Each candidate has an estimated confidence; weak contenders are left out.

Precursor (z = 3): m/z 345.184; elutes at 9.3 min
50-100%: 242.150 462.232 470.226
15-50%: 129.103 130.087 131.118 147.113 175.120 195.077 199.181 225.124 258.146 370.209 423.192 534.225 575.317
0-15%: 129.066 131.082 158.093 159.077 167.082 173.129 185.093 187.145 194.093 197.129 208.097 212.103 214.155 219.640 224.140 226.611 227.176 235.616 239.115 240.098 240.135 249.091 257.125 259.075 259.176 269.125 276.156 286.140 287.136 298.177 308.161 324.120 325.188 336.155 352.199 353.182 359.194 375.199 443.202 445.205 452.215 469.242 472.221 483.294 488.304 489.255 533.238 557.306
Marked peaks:
m/z 147.113: y1
m/z 276.156: y2
m/z 423.192: y3
m/z 242.150: b2
m/z 370.209: b3
m/z 483.294: b4
m/z 129.103: y1-H2O
m/z 130.087: y1-NH3
m/z 258.146: y2-H2O
m/z 359.194: y3-CH4SO
m/z 533.238: y4-H2O
m/z 534.225: y4-NH3
m/z 452.215: y7-NH3 2+
m/z 224.140: b2-H2O
m/z 225.124: b2-NH3
m/z 352.199: b3-H2O
m/z 353.182: b3-NH3
m/z 214.155: a2
ID: LQQLQM(ox)EK
Est. probability: 0.99
Next best: none
Monoisotopic mass: 1032.5274 Da
Backbone bonds with an ion: 6 of 7
Source protein: Transcriptional coactivator YAP1 (YAP1, P46937)
Taxon: Homo sapiens

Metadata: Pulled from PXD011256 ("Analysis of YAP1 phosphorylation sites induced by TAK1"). Sample species: Homo sapiens. Recorded for this sample: strain: HEK293T; material: cells; genotype: Flag-YAP with HA-TAK1 kinase-dead overexpression; extract: anti-Flag immunoprecipitate (YAP). The protein sample was treated with trypsin for digestion. Peptides were fragmented with HCD and the spectra were recorded on LTQ Orbitrap Elite.